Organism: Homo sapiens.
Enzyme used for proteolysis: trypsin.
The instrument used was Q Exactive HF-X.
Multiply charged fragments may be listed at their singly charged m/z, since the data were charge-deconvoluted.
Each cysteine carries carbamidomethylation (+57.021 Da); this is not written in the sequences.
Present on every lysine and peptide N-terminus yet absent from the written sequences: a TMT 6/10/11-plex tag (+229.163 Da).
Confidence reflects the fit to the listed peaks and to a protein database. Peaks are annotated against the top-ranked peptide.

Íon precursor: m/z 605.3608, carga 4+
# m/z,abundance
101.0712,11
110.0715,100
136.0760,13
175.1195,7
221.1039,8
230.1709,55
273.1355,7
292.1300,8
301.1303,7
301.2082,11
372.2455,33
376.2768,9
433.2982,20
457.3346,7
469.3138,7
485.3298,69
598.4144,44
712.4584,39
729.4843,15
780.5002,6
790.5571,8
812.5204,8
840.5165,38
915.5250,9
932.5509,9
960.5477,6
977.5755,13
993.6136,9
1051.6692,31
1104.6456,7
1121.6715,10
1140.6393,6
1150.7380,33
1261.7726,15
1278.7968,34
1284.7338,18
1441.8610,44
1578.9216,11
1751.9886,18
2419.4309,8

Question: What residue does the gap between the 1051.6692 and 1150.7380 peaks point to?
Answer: With a residue mass of 99.0684, valine (V) matches the gap of 99.0688.

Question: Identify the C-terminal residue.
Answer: Lysine, symbol K.

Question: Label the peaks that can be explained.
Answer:
- y1 +K, 376.28
- y2 +G, 433.30
- y3 +K, 790.56
- y4^2 +F, 469.31
- y5 +N, 1051.67
- y6 +V, 1150.74
- y7 +Q, 1278.80
- y8 +Y, 1441.86
- y9 +H, 1578.92
- b1 +A, 301.21
- b2 +A, 372.25
- b3 +L, 485.33
- b4 +L, 598.41
- b5 +N, 712.46
- b6 +Q, 840.52
- b7 +H, 977.58
- b8 +Y, 1140.64
- y7-NH3, 1261.77
- b7-NH3, 960.55
- a3, 457.33
- a6, 812.52
- internal-HY-CO, 273.14
- internal-YQ, 292.13
- internal-HY, 301.13
- immonium Q, 101.07
- immonium H, 110.07
- immonium Y, 136.08
- tag ion, 230.17

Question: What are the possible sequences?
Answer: AALLNQHYQVNFKGK
P(correct): 99%

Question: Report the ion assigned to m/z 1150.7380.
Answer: For m/z 1150.7380, the assignment is y6: the last 6 residues (VNFKGK), charge 1+.

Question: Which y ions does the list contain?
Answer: y1, y2, y3, y4, y5, y6, y7, y8 and y9.